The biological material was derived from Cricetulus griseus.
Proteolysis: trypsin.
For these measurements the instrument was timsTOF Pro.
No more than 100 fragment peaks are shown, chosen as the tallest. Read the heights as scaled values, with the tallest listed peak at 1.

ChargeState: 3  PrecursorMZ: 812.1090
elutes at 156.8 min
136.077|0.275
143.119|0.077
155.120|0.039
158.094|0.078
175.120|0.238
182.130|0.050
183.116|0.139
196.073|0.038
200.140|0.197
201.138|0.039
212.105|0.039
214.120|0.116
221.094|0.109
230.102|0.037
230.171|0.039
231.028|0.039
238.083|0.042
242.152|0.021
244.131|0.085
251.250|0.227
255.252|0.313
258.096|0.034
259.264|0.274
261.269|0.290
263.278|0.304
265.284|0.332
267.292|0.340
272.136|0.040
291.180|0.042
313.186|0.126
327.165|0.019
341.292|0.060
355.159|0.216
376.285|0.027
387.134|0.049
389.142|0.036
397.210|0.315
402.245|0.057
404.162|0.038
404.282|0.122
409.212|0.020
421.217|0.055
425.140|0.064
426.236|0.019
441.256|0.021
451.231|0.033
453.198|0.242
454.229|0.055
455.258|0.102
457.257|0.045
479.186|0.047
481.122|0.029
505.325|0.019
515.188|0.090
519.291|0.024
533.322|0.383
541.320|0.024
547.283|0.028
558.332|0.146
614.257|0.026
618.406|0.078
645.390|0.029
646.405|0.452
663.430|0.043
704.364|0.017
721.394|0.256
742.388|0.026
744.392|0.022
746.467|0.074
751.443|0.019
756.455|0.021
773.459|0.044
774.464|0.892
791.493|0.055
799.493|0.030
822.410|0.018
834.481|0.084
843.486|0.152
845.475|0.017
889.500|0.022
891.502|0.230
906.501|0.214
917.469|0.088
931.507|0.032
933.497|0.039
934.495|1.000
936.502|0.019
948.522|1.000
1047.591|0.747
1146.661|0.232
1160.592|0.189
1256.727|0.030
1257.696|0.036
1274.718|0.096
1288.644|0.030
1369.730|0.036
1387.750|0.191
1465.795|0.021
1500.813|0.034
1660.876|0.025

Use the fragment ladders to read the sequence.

Precursor m/z = 812.1090, charge = 3+, neutral mass = 2433.305 Da.

The y series is read from the C-terminus and starts from water plus a proton (19.018):
y1 175.120: +156.102 = R
y3 402.245: +227.125 = maybe A + R, or L/I + N, or Q + V; order not shown
y 558.332: +156.087 = maybe R, or G + V; order not shown
y 721.394: +163.062 = Y
y 834.481: +113.087 = L/I
y 891.502: +57.021 = G
y 948.522: +57.020 = G
y 1047.591: +99.069 = V
y 1146.661: +99.070 = V
y 1274.718: +128.057 = Q
y 1500.813: +226.095 = maybe E + P; order not shown
Whole peptide (MH+) minus the last y ion: 933.50 = a gap that this step does not resolve

b ladder, starting at 1.007 for a proton, read from the N-terminus:
b1 404.282: +403.275 = V with the terminal +304.21
b2 533.322: +129.040 = E
b3 646.405: +113.083 = L/I
b4 774.464: +128.059 = Q
b5 934.495: +160.031 = C(+57.02)
b7 1160.592: +226.097 = maybe E + P; order not shown
b8 1288.644: +128.052 = Q

Reading, N- to C-terminus: (tmtpro)-VELQC(cam)(226.097 Da)QVVGGLY(156.087 Da)(227.125 Da)R (unresolved stretches are given as masses). Each L may be isoleucine.

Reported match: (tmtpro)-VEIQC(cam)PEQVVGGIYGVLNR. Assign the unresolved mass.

226.097: PE, 226.095 by calculation
156.087: GV, 156.090 by calculation
227.125: LN, 227.127 by calculation
The peptide's calculated mass is 2433.301 Da.

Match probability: 99%
Fragment ions: 136.077 -> immonium Y, 158.094 -> y1-NH3, 175.120 -> y1, 214.120 -> int(VGG), 272.136 -> y2-NH3, 313.186 -> int(VVGG), 355.159 -> int(PEQ), 376.285 -> a1, 387.134 -> int(C(cam)PE), 402.245 -> y3, 404.282 -> b1, 454.229 -> int(PEQV), 505.325 -> a2, 515.188 -> int(QC(cam)PE), 533.322 -> b2, 558.332 -> y5, 646.405 -> b3, 704.364 -> y6-NH3, 721.394 -> y6, 746.467 -> a4, 756.455 -> b4-H2O, 774.464 -> b4, 822.410 -> y15-NH3^2, 834.481 -> y7, 891.502 -> y8, 906.501 -> a5, 917.469 -> b5-NH3, 934.495 -> b5, 948.522 -> y9, 1047.591 -> y10, 1146.661 -> y11, 1160.592 -> b7, 1257.696 -> y12-NH3, 1274.718 -> y12, 1288.644 -> b8, 1500.813 -> y14